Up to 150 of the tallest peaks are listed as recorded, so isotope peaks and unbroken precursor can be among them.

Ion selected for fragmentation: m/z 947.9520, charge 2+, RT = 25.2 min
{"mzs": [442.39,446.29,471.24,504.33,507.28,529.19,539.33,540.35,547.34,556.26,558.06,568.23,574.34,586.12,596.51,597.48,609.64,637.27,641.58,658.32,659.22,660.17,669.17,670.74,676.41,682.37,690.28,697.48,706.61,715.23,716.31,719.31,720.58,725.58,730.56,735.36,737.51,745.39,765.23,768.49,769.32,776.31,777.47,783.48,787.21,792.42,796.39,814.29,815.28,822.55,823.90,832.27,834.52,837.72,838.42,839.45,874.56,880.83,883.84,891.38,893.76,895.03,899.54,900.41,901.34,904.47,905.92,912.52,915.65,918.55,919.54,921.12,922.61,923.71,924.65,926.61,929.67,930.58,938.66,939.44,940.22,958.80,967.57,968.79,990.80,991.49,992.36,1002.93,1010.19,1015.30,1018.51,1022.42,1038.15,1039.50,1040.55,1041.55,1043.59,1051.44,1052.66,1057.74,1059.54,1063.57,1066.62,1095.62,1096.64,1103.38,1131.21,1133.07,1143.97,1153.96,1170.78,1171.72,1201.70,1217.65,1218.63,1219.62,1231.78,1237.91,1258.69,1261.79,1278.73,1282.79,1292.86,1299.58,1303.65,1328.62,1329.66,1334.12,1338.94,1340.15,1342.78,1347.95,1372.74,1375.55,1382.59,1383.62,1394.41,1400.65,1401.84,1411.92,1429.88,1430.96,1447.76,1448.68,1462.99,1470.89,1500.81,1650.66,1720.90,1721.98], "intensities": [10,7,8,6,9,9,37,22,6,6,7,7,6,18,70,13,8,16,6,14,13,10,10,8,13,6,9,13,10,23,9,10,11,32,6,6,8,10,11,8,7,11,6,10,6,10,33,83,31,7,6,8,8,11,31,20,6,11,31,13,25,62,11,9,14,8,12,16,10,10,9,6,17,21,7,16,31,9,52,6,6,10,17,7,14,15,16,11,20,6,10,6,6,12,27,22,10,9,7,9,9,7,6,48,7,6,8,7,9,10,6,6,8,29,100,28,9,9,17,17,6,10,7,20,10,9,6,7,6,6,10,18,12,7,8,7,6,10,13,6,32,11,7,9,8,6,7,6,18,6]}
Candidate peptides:
- YGSSAGNYQEIEGPPVAR (0.99)
Calculated monoisotopic mass: 1893.8857 Da; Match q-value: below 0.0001; Measured neutral mass: 1893.889 Da; Residues the ladder does not order: Y1-S4, P15-A17
Marked peaks: y4+ = 442.39; y5+ +P = 539.33; y6+ +G = 596.51; y7+ +E = 725.58; y8+ +I = 838.42; y9+ +E = 967.57; y10+ +Q = 1095.62; y11+ +Y = 1258.69; y12+ +N = 1372.74; y13+ +G = 1429.88; y14+ +A = 1500.81; b7+ = 637.27; b12+ = 1299.58; b17+ = 1720.90; b8-NH3+ = 783.48; b10-H2O+ = 1039.50; precursor-H2O++ = 938.66; y6+ M+1 = 597.48; y8+ M+1 = 839.45; y10+ M+1 = 1096.64; y13+ M+1 = 1430.96; b17+ M+1 = 1721.98

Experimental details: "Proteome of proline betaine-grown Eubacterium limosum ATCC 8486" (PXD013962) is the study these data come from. Organism of origin: Eubacterium limosum. Sample conditions: strain: ATCC 8486; material: cells; medium: defined medium with 50 mM proline betaine; treatment: growth substrate proline betaine. The digestion used trypsin. Acquisition instrument: Orbitrap Fusion. Fragment tolerance: 0.5 m/z.